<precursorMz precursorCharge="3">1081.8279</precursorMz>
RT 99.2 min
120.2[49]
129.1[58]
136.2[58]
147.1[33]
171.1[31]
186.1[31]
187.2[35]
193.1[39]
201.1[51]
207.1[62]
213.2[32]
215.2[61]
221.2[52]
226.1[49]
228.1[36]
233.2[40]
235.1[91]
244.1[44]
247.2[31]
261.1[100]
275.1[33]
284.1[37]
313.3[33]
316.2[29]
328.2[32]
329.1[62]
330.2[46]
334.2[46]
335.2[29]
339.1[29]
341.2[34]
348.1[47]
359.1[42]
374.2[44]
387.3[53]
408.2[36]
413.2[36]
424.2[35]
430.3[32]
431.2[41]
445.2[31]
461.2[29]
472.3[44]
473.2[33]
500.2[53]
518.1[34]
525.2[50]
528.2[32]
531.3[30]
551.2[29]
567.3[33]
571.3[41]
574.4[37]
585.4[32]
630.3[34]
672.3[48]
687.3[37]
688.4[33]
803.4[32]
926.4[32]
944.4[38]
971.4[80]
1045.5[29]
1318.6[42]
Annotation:
| m/z | ion |
|---|---|
| 261.1 | y2 |
| 235.1 | b2 |
| 971.4 | y8 |
| 207.1 | a2 |
| 525.2 | y4 |
| 120.2 | immonium F |
| 672.3 | y5 |
| 348.1 | b3 |
| 431.2 | b4-H2O |
| 424.2 | y3 |
| 147.1 | y1 |
| 926.4 | b9 |
| 803.4 | y6 |
| 316.2 | b6-H2O++ |
| 1045.5 | a10 |
ID: SFLTSLGYGFEGDM[+15.9949]LTIDDGHPAMFTYNK (90%)
PTMs: oxidation on M14
Precursor error: +1.3 ppm
Matched intensity: 28%
Backbone bonds with an ion: 10 of 28
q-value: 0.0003
Protein: Uncharacterized protein (SPN3US_0032, G5DEC5)
Species: Salmonella phage

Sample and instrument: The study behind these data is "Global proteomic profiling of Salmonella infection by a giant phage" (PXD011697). Organism of origin: Salmonella phage SPN3US. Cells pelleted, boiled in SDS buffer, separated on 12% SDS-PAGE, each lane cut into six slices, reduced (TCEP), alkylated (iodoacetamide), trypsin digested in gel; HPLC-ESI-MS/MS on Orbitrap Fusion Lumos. Sample details: material: cells; medium: M9CA medium with glucose. The peptides result from digestion with trypsin. For these measurements the instrument was Orbitrap Fusion Lumos. Fragments were measured at unit resolution, so match them within 0.5 m/z.